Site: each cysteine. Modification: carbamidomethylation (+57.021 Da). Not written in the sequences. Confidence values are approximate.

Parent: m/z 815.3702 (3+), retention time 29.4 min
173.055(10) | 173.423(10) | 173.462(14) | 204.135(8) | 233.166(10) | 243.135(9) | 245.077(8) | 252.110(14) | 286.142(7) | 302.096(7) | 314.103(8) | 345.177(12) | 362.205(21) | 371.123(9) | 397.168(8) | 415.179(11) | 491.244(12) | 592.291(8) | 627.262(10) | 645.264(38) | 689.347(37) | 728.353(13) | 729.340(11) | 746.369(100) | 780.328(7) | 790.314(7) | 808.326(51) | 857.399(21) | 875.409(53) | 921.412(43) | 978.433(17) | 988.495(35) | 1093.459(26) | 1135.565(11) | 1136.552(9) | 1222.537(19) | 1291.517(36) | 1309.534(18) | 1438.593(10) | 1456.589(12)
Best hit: HNYTEYLGDESFLEGPTENTK [0.99]
Modified residues: none
Formula: C107H154N26O40
Calculated monoisotopic mass: 2443.0816 Da
Precursor error: +2.9 ppm
Cleavages seen: 14 of 20
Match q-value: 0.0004
From protein: Formate acetyltransferase (pflB, D5RDZ7)
Location: 24-44
Species: Fusobacterium nucleatum
Neutral mass: 2443.089 Da
Order taken from the database: H1-N2, Y3-E5, E10-S11, N19-K21
Assigned peaks:
ion	m/z
y7	746.369
y8	875.409
b6	808.326
b7	921.412
b5	645.264
y6	689.347
b11-H2O	1291.517
y9	988.495
b9	1093.459
y3	362.205
y8-H2O	857.399
b11	1309.534
b8	978.433
b2	252.110
y7-H2O	728.353
y4	491.244
b12	1456.589
y6²⁺	345.177
y7-NH3	729.340
y10	1135.565
internal-GD	173.055
b12-H2O	1438.593
internal-LE	243.135
y5	592.291
internal-DE	245.077
internal-GDE	302.096
b6-H2O	790.314
a6	780.328
internal-LGD	286.142

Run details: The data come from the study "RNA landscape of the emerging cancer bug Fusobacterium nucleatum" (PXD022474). Species of origin: Fusobacterium nucleatum subsp. nucleatum ATCC 23726. Protein cleavage by trypsin. How were the spectra acquired? On Orbitrap Fusion, using HCD.